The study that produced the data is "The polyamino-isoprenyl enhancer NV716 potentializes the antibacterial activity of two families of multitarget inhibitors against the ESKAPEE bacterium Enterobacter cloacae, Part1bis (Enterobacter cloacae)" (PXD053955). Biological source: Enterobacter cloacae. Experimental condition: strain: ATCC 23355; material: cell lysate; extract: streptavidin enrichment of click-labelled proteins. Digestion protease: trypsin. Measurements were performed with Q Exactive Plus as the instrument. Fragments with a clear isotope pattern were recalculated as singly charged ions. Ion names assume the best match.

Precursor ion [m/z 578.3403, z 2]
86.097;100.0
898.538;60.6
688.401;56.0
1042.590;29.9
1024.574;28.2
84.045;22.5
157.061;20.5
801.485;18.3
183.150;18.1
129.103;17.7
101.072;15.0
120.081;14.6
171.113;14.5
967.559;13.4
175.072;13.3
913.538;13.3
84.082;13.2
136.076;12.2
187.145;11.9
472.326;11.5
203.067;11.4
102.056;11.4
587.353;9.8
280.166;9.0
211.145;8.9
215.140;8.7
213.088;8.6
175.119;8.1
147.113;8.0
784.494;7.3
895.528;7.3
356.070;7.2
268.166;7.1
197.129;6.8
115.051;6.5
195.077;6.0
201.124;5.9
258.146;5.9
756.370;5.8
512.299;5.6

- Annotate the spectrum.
  86.097: Imm-L/I
898.538: y8
688.401: y6
1042.590: y10
1024.574: y10-H2O
801.485: y7
183.150: PI-CO internal
171.113: b2
967.559: y9-H2O
187.145: IT-CO internal
472.326: y4
587.353: y5
211.145: PI internal
215.140: IT internal
175.119: y1
197.129: IT-H2O internal
258.146: b3

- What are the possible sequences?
  IGSPITDLALR, 0.99

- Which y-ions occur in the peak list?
  y1, y4, y5, y6, y7, y8 and y10.

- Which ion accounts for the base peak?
  At m/z 86.097: Imm-L/I, corresponding to the immonium ion of leucine or isoleucine.

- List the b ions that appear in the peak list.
  b2 and b3.